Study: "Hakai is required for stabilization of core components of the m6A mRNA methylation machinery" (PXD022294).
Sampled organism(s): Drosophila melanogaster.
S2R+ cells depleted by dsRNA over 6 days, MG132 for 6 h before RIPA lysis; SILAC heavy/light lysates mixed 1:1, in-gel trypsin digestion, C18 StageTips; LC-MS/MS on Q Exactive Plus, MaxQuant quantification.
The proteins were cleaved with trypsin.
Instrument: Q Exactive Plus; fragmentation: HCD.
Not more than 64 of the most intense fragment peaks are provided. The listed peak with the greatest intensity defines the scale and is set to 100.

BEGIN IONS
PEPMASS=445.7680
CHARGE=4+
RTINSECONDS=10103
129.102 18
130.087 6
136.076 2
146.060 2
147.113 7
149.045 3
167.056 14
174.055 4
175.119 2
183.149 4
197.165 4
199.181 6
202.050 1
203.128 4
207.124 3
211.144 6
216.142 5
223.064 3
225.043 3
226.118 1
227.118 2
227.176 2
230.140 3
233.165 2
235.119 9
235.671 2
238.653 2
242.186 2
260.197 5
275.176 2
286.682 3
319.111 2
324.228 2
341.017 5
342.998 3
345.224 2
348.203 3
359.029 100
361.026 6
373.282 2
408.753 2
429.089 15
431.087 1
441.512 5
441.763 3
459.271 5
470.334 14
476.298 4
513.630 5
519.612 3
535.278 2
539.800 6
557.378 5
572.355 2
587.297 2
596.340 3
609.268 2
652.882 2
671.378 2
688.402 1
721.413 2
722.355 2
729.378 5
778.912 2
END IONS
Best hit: KLPHLIFDKW[+31.9898]PLLK (very likely, 90%)
Molecular formula: C88H138N20O19 | Intensity explained: 32% | Backbone bonds with an ion: 11 of 13 | Source protein: Nucleolar pre-ribosomal-associated protein 1 (Dmel\CG12499, Q9VD07) | Neutral mass: 1779.043 Da | Order not fixed by the main ion series: K1-L2, F7-D8
Assigned peaks:
147.113 → y1
260.197 → y2
373.282 → y3
470.334 → y4
235.671 → y4++
688.402 → y5
408.753 → y6++
539.800 → y8++
596.340 → y9++
652.882 → y10++
721.413 → y11++
513.630 → y12+++
242.186 → b2
476.298 → b4
238.653 → b4++
129.102 → y1-H2O
130.087 → y1-NH3
671.378 → y5-NH3
459.271 → b4-NH3
230.140 → b4-NH3++
572.355 → b5-NH3
286.682 → b5-NH3++
441.512 → p-NH3++++
324.228 → PLL internal
348.203 → LPH internal
609.268 → FDKW[+31.9898] internal
441.763 → p-NH3++++ isotope